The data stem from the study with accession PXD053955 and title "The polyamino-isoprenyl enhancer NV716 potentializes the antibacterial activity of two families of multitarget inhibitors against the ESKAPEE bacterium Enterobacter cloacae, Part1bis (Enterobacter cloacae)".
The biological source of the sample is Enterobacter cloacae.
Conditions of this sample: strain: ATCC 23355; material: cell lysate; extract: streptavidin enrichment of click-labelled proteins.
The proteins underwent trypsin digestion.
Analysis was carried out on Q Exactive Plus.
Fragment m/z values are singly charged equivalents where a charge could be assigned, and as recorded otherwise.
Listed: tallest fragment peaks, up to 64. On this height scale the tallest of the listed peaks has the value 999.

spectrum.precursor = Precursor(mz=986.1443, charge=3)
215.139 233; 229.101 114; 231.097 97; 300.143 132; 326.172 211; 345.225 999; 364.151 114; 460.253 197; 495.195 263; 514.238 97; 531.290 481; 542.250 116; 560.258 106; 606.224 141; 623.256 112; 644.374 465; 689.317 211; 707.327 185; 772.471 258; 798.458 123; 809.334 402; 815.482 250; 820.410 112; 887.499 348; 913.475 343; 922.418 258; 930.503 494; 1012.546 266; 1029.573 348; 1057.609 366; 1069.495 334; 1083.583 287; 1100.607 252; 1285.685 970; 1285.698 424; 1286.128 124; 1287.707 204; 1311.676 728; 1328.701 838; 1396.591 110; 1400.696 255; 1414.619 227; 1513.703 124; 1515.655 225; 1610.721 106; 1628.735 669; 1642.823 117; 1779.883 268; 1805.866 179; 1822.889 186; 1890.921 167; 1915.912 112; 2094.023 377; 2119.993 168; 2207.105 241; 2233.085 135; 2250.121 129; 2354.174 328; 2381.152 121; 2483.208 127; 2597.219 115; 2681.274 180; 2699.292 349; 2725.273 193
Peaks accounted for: y_3 at 345.225; y_4 at 460.253; y_5 at 531.290; y_6 at 644.374; y_7 at 815.482; y_8 at 930.503; y_9 at 1029.573; y_10 at 1100.607; y_12 at 1328.701; y_16 at 1822.889; y_19 at 2250.121; b_2 at 215.139; b_5 at 560.258; b_6 at 707.327; b_7 at 820.410; b_12 at 1513.703; b_13 at 1628.735; y_8-NH3 at 913.475; y_9-NH3 at 1012.546; y_10-NH3 at 1083.583; y_12-NH3 at 1311.676; y_16-NH3 at 1805.866; y_18-NH3 at 2119.993; y_19-NH3 at 2233.085; y_23-NH3 at 2725.273; b_3-H2O at 326.172; b_5-H2O at 542.250; b_6-H2O at 689.317; b_13-H2O at 1610.721; int(PM) at 229.101; int(TE) at 231.097; int(SEF) at 364.151; int(HNQD) at 495.195; int(PMAVD) at 514.238
Putative peptide: ITESEFLWQHNQDPMAVDK[Carbamyl]LADGIR - high, 90%
Molecular formula: C129H198N36O42S | Calculated mass: 2955.4185 Da | Mass error: -2.5 ppm | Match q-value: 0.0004 | Measured neutral mass: 2955.411 Da | Order not shown by the fragments: I1-T2, E3-E5, W8-Q9, H10-Q12, P14-M15, G23-R25